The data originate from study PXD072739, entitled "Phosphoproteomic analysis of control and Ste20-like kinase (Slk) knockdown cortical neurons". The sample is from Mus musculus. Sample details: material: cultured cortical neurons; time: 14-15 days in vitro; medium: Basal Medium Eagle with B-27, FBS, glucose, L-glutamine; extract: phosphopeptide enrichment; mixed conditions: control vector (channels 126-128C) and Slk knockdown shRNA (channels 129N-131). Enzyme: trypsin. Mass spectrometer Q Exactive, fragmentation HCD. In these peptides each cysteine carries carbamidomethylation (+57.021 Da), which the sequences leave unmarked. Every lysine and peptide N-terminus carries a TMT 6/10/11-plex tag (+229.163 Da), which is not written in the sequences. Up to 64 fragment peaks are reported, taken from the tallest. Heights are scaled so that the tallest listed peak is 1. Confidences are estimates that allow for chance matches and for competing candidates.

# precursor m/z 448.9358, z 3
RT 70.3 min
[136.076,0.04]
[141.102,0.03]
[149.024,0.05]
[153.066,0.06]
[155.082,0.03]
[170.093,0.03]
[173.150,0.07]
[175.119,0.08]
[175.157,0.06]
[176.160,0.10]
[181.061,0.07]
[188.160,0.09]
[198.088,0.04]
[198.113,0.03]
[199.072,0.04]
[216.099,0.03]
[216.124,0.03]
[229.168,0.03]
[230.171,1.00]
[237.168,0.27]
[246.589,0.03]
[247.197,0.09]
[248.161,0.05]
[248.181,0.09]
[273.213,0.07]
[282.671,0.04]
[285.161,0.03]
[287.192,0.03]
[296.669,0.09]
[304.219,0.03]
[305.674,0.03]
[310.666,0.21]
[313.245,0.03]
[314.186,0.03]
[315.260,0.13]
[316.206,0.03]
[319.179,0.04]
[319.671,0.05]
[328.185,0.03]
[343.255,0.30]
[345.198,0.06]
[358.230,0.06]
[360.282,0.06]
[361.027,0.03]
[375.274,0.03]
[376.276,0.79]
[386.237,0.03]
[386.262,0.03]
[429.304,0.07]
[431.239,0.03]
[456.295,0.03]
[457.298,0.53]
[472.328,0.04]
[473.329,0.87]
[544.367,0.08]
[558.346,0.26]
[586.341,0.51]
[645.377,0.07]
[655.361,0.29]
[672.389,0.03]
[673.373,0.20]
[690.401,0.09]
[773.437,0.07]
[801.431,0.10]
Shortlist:
1. LNESQAPK	almost certain, 99%
Monoisotopic mass: 1343.7815 Da | Precursor error: +3.1 ppm | Backbone bonds with an ion: 7 of 7 | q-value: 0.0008 | Neutral mass: 1343.786 Da | Residues whose order the peaks leave open: none
Marked peaks: 198.088 is int SQ-H2O, 216.099 is int SQ, 230.171 is cleaved tag, 237.168 is y(2)^2, 315.260 is a(1), 343.255 is b(1), 376.276 is y(1), 429.304 is a(2), 457.298 is b(2), 473.329 is y(2), 544.367 is y(3), 558.346 is a(3), 586.341 is b(3), 645.377 is a(4), 655.361 is b(4)-H2O, 673.373 is b(4), 773.437 is a(5), 801.431 is b(5)